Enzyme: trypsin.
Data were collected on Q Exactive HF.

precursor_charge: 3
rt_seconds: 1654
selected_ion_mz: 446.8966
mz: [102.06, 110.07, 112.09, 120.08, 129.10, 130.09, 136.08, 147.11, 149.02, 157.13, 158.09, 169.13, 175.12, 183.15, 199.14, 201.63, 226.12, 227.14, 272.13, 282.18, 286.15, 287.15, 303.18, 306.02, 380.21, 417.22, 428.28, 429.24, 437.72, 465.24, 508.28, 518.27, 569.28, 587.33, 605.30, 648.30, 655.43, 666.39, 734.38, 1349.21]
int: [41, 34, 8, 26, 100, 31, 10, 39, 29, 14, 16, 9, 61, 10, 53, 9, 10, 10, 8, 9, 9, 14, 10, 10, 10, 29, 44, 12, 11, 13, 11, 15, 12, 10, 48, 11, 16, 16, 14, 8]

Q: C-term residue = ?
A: Arginine, symbol R.

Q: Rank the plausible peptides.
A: FRLTSESTNQR (confident, 99%)

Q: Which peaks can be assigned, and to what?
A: y1 (175.12) | y5 (605.30) | Imm-E (102.06) | y3 (417.22) | Imm-F (120.08) | y1-NH3 (158.09) | y4 (518.27) | b6 (734.38) | b2-NH3 (287.15) | y2 (303.18) | b5-H2O (587.33) | y2-NH3 (286.15) | Imm-R-NH3 (112.09)

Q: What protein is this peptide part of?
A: Transmembrane emp24 domain-containing protein 4 (TMED4, Q7Z7H5), residues 184 to 194.